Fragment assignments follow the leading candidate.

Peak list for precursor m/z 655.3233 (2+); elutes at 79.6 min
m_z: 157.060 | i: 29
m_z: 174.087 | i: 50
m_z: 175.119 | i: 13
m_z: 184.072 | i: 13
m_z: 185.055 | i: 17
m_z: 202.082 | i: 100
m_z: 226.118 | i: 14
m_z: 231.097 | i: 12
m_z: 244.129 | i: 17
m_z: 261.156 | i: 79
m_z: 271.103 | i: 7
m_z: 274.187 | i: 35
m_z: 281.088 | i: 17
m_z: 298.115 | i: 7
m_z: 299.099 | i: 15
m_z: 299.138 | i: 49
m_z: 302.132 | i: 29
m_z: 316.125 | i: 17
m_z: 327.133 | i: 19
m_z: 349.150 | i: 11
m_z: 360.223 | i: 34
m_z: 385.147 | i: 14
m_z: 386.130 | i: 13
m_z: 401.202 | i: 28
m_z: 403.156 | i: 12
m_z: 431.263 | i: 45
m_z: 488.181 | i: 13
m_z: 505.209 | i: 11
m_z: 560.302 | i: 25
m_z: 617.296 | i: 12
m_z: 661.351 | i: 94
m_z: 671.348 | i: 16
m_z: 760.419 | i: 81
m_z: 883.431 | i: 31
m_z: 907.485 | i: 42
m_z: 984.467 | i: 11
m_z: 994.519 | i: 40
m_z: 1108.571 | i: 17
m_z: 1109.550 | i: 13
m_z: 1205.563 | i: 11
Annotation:
261.156,y2 +NK
360.223,y3 +V
431.263,y4 +A
560.302,y5 +E
661.351,y6 +T
760.419,y7 +V
907.485,y8 +F
994.519,y9 +S
1108.571,y10 +N
202.082,b2 +NS
316.125,b3 +N
403.156,b4 +S
244.129,y2-NH3
184.072,b2-H2O
185.055,b2-NH3
298.115,b3-H2O
299.099,b3-NH3
385.147,b4-H2O
386.130,b4-NH3
174.087,a2
231.097,TE internal
302.132,TEA internal
349.150,NSF internal
401.202,VTEA internal
ID: NSNSFVTEAVNK (confidence 99%)
Mods: none
Chemical formula: C55H88N16O21
Calculated monoisotopic mass: 1308.6310 Da
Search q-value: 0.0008
Neutral mass: 1308.632 Da
Residues whose order the peaks leave open: N1-S2, N11-K12

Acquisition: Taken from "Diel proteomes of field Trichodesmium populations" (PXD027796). Sample conditions: organism: Trichodesmium; material: colonies of mixed morphology; setting: open ocean surface, subtropical Atlantic; extract: SDS protein extract, tryptic digest. Protease used: trypsin. Source instrument: Q Exactive HF.